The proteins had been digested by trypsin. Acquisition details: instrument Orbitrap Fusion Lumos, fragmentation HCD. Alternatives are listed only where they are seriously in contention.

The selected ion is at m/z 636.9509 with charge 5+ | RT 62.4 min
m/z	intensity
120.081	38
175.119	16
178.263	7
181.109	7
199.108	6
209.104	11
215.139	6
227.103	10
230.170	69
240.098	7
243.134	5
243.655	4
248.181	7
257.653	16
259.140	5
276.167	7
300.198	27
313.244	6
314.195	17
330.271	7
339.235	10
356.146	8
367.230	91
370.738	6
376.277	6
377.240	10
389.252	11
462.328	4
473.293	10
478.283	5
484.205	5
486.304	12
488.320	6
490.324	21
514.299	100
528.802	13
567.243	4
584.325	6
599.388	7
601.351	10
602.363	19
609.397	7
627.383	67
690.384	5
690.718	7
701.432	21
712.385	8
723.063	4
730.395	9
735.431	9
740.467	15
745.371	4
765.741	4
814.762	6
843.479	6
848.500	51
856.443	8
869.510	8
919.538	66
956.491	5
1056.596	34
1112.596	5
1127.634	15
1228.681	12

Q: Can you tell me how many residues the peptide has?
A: Residue count: 23.

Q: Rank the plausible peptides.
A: (tmt)-HFLLEQDK(tmt)PEEQTAHAFVNVLTR
Confidence in the match: 99%

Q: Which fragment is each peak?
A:
| m/z | ion |
|---|---|
| 514.299 | b2 |
| 367.230 | b1 |
| 230.170 | tag ion |
| 627.383 | b3 |
| 919.538 | y8 |
| 848.500 | y7 |
| 120.081 | imm F |
| 1056.596 | y9 |
| 701.432 | y6 |
| 602.363 | y5 |
| 314.195 | b3++ |
| 257.653 | b2++ |
| 175.119 | y1 |
| 1127.634 | y10 |
| 740.467 | b4 |
| 528.802 | y9++ |
| 486.304 | a2 |
| 1228.681 | y11 |
| 209.104 | internal AH |
| 389.252 | y3 |
| 339.235 | a1 |
| 227.103 | internal PE |
| 473.293 | internal DK(tmt) |
| 601.351 | internal QDK(tmt) |
| 735.431 | b8++ |
| 730.395 | internal EQDK(tmt) |
| 356.146 | internal PEE |
| 869.510 | b5 |
| 856.443 | y15++ |
| 690.718 | y16+++ isotope |
| 181.109 | internal AH-CO |
| 599.388 | a3 |
| 276.167 | y2 |
| 215.139 | internal LT |
| 488.320 | y4 |
| 199.108 | internal PE-CO |
| 370.738 | b4++ |
| 243.134 | internal LE |
| 484.205 | internal PEEQ |
| 1112.596 | b7 |
| 690.384 | y16+++ |
| 259.140 | y2-NH3 |